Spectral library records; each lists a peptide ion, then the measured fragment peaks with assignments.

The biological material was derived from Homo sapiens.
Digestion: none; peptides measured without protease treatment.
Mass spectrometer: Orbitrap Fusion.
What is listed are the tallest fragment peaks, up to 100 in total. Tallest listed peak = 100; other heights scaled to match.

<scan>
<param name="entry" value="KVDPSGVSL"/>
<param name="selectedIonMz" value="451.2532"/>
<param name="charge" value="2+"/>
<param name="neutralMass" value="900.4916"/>
<msms>
<ion mz="84.079" intensity="7"/>
<ion mz="86.096" intensity="27" ann="imm L/I"/>
<ion mz="101.107" intensity="1" ann="a1"/>
<ion mz="129.102" intensity="8" ann="internal GV-CO"/>
<ion mz="132.102" intensity="36" ann="y1"/>
<ion mz="157.097" intensity="1" ann="internal GV"/>
<ion mz="171.113" intensity="1"/>
<ion mz="173.129" intensity="12"/>
<ion mz="183.149" intensity="3"/>
<ion mz="185.092" intensity="3" ann="internal PS"/>
<ion mz="199.108" intensity="2"/>
<ion mz="200.176" intensity="2" ann="a2"/>
<ion mz="201.123" intensity="6" ann="y2-H2O"/>
<ion mz="213.087" intensity="1" ann="internal DP"/>
<ion mz="219.134" intensity="61" ann="y2"/>
<ion mz="224.103" intensity="3" ann="internal PSG-H2O"/>
<ion mz="228.171" intensity="1" ann="b2"/>
<ion mz="242.113" intensity="5" ann="internal PSG"/>
<ion mz="244.130" intensity="2" ann="internal SGV"/>
<ion mz="282.109" intensity="2" ann="internal DPS-H2O"/>
<ion mz="300.119" intensity="1" ann="internal DPS"/>
<ion mz="313.187" intensity="6"/>
<ion mz="315.203" intensity="1" ann="a3"/>
<ion mz="325.187" intensity="4" ann="b3-H2O"/>
<ion mz="326.171" intensity="1" ann="b3-NH3"/>
<ion mz="339.130" intensity="4"/>
<ion mz="341.182" intensity="7" ann="internal PSGV"/>
<ion mz="343.198" intensity="16" ann="b3"/>
<ion mz="357.141" intensity="3" ann="internal DPSG"/>
<ion mz="397.244" intensity="2"/>
<ion mz="400.220" intensity="1"/>
<ion mz="410.204" intensity="1"/>
<ion mz="428.214" intensity="6" ann="internal PSGVS"/>
<ion mz="456.209" intensity="9"/>
<ion mz="499.288" intensity="1" ann="a5"/>
<ion mz="527.283" intensity="3" ann="b5"/>
<ion mz="541.299" intensity="1" ann="y6-H2O"/>
<ion mz="543.241" intensity="2"/>
<ion mz="555.277" intensity="1"/>
<ion mz="556.309" intensity="2" ann="a6"/>
<ion mz="559.309" intensity="9" ann="y6"/>
<ion mz="566.294" intensity="2" ann="b6-H2O"/>
<ion mz="584.304" intensity="20" ann="b6"/>
<ion mz="655.377" intensity="10" ann="a7"/>
<ion mz="665.361" intensity="3" ann="b7-H2O"/>
<ion mz="674.335" intensity="2" ann="y7"/>
<ion mz="683.372" intensity="100" ann="b7"/>
<ion mz="725.390" intensity="1"/>
<ion mz="742.409" intensity="2" ann="a8"/>
<ion mz="752.393" intensity="19" ann="b8-H2O"/>
<ion mz="770.403" intensity="65" ann="b8"/>
<ion mz="836.383" intensity="1"/>
<ion mz="865.478" intensity="7"/>
<ion mz="883.488" intensity="16"/>
<ion mz="900.381" intensity="8"/>
<ion mz="901.501" intensity="18" ann="p"/>
</msms>
</scan>
Assignment confidence: very high, 99%

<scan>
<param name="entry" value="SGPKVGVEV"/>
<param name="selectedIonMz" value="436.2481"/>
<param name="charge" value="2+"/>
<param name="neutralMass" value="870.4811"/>
<msms>
<ion mz="84.044" intensity="9" ann="imm E-H2O"/>
<ion mz="84.081" intensity="8" ann="imm K-NH3"/>
<ion mz="102.055" intensity="14" ann="imm E"/>
<ion mz="115.087" intensity="2"/>
<ion mz="117.066" intensity="3" ann="a2"/>
<ion mz="118.086" intensity="36" ann="y1"/>
<ion mz="127.087" intensity="1" ann="internal GP-CO"/>
<ion mz="129.102" intensity="7" ann="internal VG-CO"/>
<ion mz="130.050" intensity="2"/>
<ion mz="145.061" intensity="4" ann="b2"/>
<ion mz="155.081" intensity="1" ann="internal GP"/>
<ion mz="157.097" intensity="1" ann="internal VG"/>
<ion mz="183.113" intensity="12"/>
<ion mz="211.108" intensity="1"/>
<ion mz="224.103" intensity="2" ann="b3-H2O"/>
<ion mz="226.155" intensity="14" ann="internal PK"/>
<ion mz="229.119" intensity="23" ann="y2-H2O"/>
<ion mz="242.114" intensity="2" ann="b3"/>
<ion mz="247.129" intensity="5" ann="y2"/>
<ion mz="256.166" intensity="1" ann="internal VGV"/>
<ion mz="283.177" intensity="3" ann="internal GPK"/>
<ion mz="307.213" intensity="1"/>
<ion mz="325.224" intensity="1" ann="internal PKV"/>
<ion mz="363.711" intensity="3"/>
<ion mz="370.209" intensity="3" ann="b4"/>
<ion mz="382.245" intensity="2" ann="internal GPKV"/>
<ion mz="384.261" intensity="1" ann="internal KVGV"/>
<ion mz="385.209" intensity="2" ann="y4-H2O"/>
<ion mz="439.266" intensity="1"/>
<ion mz="441.283" intensity="2" ann="a5"/>
<ion mz="451.267" intensity="8" ann="b5-H2O"/>
<ion mz="453.319" intensity="3"/>
<ion mz="469.277" intensity="6" ann="b5"/>
<ion mz="481.314" intensity="7" ann="internal PKVGV"/>
<ion mz="508.288" intensity="1" ann="b6-H2O"/>
<ion mz="511.288" intensity="1"/>
<ion mz="523.324" intensity="2"/>
<ion mz="526.299" intensity="17" ann="b6"/>
<ion mz="538.335" intensity="3"/>
<ion mz="582.361" intensity="3"/>
<ion mz="597.373" intensity="9" ann="a7"/>
<ion mz="607.357" intensity="2" ann="b7-H2O"/>
<ion mz="610.356" intensity="11" ann="internal PKVGVE"/>
<ion mz="625.367" intensity="54" ann="b7"/>
<ion mz="630.383" intensity="1" ann="y6"/>
<ion mz="655.341" intensity="2"/>
<ion mz="667.377" intensity="2"/>
<ion mz="709.425" intensity="3" ann="y7-H2O"/>
<ion mz="726.415" intensity="2" ann="a8"/>
<ion mz="727.433" intensity="25" ann="y7"/>
<ion mz="736.399" intensity="4" ann="b8-H2O"/>
<ion mz="754.410" intensity="100" ann="b8"/>
<ion mz="853.478" intensity="8"/>
<ion mz="871.489" intensity="25" ann="p"/>
</msms>
</scan>
Assignment confidence: very high, 99%